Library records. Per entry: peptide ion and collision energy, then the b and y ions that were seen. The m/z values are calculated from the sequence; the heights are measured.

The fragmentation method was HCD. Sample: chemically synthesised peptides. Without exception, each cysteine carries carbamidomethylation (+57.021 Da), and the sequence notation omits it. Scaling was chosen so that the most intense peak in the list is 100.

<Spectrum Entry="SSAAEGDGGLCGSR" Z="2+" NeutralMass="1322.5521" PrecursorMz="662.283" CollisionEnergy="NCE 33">
<productMz>1149.495 1078.458 1007.421 878.378 821.357 706.330 649.309 479.203 319.172 317.146 262.151 246.108 175.119 175.071</productMz>
<rel_int>11 23 51 100 24 46 19 19 12 28 5 37 25 13</rel_int>
<assignment>"y12" "y11" "y10" "y9" "y8" "y7" "y6" "y4" "y3" "b4" "y2" "b3" "y1" "b2"</assignment>
</Spectrum>

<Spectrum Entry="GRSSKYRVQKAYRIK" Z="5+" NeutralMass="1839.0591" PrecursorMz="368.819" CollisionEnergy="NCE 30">
<productMz>778.493 662.896 650.398 595.841 581.364 579.361 531.794 527.630 516.289 467.764 442.266 421.242 418.230 416.298 397.563 389.750 388.194 340.180 325.703 301.162 290.184 214.130 147.113</productMz>
<rel_int>9 29 63 12 9 84 18 9 19 9 100 12 14 13 16 10 59 7 18 26 8 31 46</rel_int>
<assignment>"y6" "y10++" "y5" "b10++" "y9++" "y4" "b9++" "b13+++" "b5" "b8++" "y10+++" "b11+++" "b7++" "y3" "b10+++" "y6++" "b4" "b6++" "y5++" "b3" "y4++" "b2" "y1"</assignment>
</Spectrum>

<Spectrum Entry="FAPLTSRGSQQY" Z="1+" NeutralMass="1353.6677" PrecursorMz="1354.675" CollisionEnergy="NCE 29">
<productMz>1173.601 1136.569 1045.542 926.433 917.484 830.452 825.385 773.430 738.353 582.252 530.297 219.113</productMz>
<rel_int>78 28 27 17 25 17 22 100 19 7 8 5</rel_int>
<assignment>"b11" "y10" "b10" "y8" "b9" "b8" "y7" "b7" "y6" "y5" "b5" "b2"</assignment>
</Spectrum>

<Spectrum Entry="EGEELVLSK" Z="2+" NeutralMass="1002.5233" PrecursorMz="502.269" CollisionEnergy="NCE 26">
<productMz>874.488 817.467 770.393 688.424 657.309 559.381 558.241 446.297 445.157 437.748 409.237 347.229 344.716 316.114 280.194 234.145 223.652 187.071 147.113</productMz>
<rel_int>8 8 1 32 2 49 2 82 2 1 1 100 1 4 1 66 1 6 13</rel_int>
<assignment>"y8" "y7" "b7" "y6" "b6" "y5" "b5" "y4" "b4" "y8++" "y7++" "y3" "y6++" "b3" "y5++" "y2" "y4++" "b2" "y1"</assignment>
</Spectrum>

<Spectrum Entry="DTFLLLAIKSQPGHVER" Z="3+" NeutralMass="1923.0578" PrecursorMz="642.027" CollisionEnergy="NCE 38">
<productMz>1334.754 1221.670 1150.633 1037.549 909.454 854.499 822.422 780.965 774.440 761.425 724.423 703.403 694.363 667.881 611.339 597.310 590.318 575.820 540.289 519.278 477.234 455.230 403.230 364.150 347.685 304.162 270.648 217.082 202.119 175.119</productMz>
<rel_int>3 13 14 38 77 3 16 2 3 3 6 2 100 7 8 11 4 8 6 20 12 2 7 28 7 6 3 24 2 27</rel_int>
<assignment>"y12" "y11" "y10" "y9" "y8" "y15++" "y7" "y14++" "b7" "b14++" "y13++" "b6" "y6" "y12++" "y11++" "y5" "b5" "y10++" "y4" "y9++" "b4" "y8++" "y3" "b3" "y6++" "y2" "y4++" "b2" "y3++" "y1"</assignment>
</Spectrum>

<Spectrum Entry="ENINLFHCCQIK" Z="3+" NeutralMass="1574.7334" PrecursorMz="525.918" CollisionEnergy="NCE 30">
<productMz>1105.528 992.444 845.376 723.853 708.317 666.831 610.289 553.268 548.286 496.726 423.191 260.197 244.093 147.113</productMz>
<rel_int>3 20 42 7 39 32 100 54 12 52 65 10 15 32</rel_int>
<assignment>"y8" "y7" "y6" "y11++" "y5" "y10++" "y9++" "y8++" "y4" "y7++" "y6++" "y2" "b2" "y1"</assignment>
</Spectrum>

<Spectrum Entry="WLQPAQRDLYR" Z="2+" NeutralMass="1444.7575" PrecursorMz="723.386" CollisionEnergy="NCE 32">
<productMz>1271.653 1146.601 1108.590 1018.543 995.506 921.490 880.479 850.453 724.378 722.394 630.346 573.804 566.293 509.775 461.249 451.266 428.229 425.730 338.182 300.171 175.119</productMz>
<rel_int>4 1 1 5 14 1 1 1 100 1 4 5 4 9 1 26 6 1 3 14 22</rel_int>
<assignment>"b10" "y9" "b9" "y8" "b8" "y7" "b7" "y6" "b6" "y5" "y10++" "y9++" "y4" "y8++" "y7++" "y3" "b3" "y6++" "y2" "b2" "y1"</assignment>
</Spectrum>